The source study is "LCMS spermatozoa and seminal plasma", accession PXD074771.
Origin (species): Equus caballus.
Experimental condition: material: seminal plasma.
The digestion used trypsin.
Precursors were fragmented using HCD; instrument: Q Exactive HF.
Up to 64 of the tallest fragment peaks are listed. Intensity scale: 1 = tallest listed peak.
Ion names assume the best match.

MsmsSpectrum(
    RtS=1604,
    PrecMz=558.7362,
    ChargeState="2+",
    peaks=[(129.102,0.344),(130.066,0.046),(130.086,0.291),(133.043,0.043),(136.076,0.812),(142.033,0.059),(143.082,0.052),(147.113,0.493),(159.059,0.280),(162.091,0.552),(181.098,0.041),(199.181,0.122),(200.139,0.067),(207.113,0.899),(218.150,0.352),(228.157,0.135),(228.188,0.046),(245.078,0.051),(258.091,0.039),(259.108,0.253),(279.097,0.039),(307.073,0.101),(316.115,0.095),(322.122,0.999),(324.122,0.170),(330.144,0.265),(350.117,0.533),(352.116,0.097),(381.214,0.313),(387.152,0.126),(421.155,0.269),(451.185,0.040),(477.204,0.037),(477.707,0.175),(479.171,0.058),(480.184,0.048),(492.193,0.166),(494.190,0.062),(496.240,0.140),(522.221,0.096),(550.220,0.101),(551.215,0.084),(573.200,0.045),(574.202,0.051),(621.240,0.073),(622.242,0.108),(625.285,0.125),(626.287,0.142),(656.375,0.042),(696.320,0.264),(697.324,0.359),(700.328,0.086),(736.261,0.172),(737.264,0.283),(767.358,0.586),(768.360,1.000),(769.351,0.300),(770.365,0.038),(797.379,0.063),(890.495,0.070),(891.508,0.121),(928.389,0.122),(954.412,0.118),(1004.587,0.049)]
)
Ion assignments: 147.113 [y1] | 218.150 [y2] | 381.214 [y3] | 496.240 [y4] | 625.285 [y5] | 696.320 [y6] | 767.358 [y7] | 350.117 [b2] | 421.155 [b3] | 492.193 [b4] | 621.240 [b5] | 736.261 [b6] | 129.102 [y1-H2O] | 130.086 [y1-NH3] | 200.139 [y2-H2O] | 162.091 [a1] | 322.122 [a2] | 550.220 [precursor-NH3++] | 143.082 [int. AA] | 245.078 [int. ED] | 279.097 [int. DY] | 316.115 [int. AED] | 387.152 [int. AAED] | 133.043 [Imm-C(cam)] | 136.076 [Imm-Y]
Top hit: [Delta:H(2)C(2)]-YC[Carbamidomethyl]AAEDYAK (90%)
Modified residues: an acetaldehyde adduct on the N-terminus and carbamidomethylation on C2
Precursor error: -1.4 ppm
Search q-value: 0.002
Observed mass: 1115.458 Da
Stretches of unproven order: Y1-C2